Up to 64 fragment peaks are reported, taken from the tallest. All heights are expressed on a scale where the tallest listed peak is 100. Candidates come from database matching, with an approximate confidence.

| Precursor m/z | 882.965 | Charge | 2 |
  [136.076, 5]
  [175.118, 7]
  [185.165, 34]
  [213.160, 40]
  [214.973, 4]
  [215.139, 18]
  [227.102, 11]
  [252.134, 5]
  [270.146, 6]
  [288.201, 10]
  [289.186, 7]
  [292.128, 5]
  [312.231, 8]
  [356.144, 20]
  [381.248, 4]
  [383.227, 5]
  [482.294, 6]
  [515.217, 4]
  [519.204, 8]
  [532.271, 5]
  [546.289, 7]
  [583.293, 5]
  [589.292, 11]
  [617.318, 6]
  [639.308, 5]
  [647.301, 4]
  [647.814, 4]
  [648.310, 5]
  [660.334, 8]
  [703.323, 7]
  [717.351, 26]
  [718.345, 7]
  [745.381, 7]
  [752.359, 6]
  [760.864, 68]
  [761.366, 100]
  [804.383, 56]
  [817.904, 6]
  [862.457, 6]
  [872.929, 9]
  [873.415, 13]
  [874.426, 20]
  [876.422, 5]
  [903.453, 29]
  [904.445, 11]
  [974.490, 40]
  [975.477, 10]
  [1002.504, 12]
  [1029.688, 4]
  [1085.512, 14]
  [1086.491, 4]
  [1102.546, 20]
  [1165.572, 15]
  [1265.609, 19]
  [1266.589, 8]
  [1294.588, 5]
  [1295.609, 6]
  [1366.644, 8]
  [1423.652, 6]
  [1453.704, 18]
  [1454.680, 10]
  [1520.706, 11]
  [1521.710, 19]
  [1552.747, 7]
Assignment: VIVSTYQAVSGAGNEAAK
Assignment confidence: secure
Mods: none | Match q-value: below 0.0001 | Protein: Aspartate-semialdehyde dehydrogenase (asd, A0ABM5LWQ0) | Location: 151-168 | Species: Bacillus atrophaeus | Measured neutral mass: 1763.915 Da | Residues whose order the peaks leave open: V1-I2, N14-E15, A16-K18
Peak assignments: 136.076: Imm-Y | 185.165: a2 | 213.160: b2 | 289.186: y3 | 292.128: internal YQ | 312.231: b3 | 381.248: b4-H2O | 482.294: b5-H2O | 532.271: y5 | 589.292: y6 | 660.334: y7 | 717.351: y8 | 718.345: y15-H2O^2 | 804.383: y9 | 862.457: b8 | 903.453: y10 | 974.490: y11 | 1085.512: y12-NH3 | 1102.546: y12 | 1265.609: y13 | 1366.644: y14 | 1453.704: y15 | 1552.747: y16

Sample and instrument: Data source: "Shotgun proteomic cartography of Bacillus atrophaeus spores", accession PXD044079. Species: Bacillus atrophaeus ATCC 9372. Recorded for this sample: strain: ATCC 9372; material: spores; extract: SDS-PAGE single band, trypsin digest. Cleaved with trypsin. MS/MS acquired on Q Exactive HF.